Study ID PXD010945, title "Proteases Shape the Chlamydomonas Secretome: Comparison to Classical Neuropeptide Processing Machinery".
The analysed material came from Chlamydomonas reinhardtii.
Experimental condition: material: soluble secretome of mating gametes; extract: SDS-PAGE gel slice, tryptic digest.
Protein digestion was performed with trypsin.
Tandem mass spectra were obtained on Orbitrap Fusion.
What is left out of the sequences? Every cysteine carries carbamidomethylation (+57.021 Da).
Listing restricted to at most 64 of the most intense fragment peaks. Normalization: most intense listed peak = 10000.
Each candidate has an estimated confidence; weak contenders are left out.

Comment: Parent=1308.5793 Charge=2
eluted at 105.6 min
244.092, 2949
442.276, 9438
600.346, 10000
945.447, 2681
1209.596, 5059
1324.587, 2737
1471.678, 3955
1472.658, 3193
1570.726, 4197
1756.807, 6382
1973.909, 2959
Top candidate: DAGVTAESEGEVFDTYTEDGTPLGR, probability 90%
Calculated mass: 2615.1511 Da | Mass error: -2.7 ppm | Intensity explained: 89% | Cleavages seen: 9 of 24 | Protein's organism: Chlamydomonas reinhardtii | Residues the ladder does not order: D1-G3, V4-E9, G10-E11, T15-Y16, T17-D19, G20-T21, P22-R25
Identified fragments: 442.276: y4, 600.346: y6, 945.447: y9, 1209.596: y11, 1324.587: y12, 1471.678: y13, 1570.726: y14, 1756.807: y16, 244.092: b3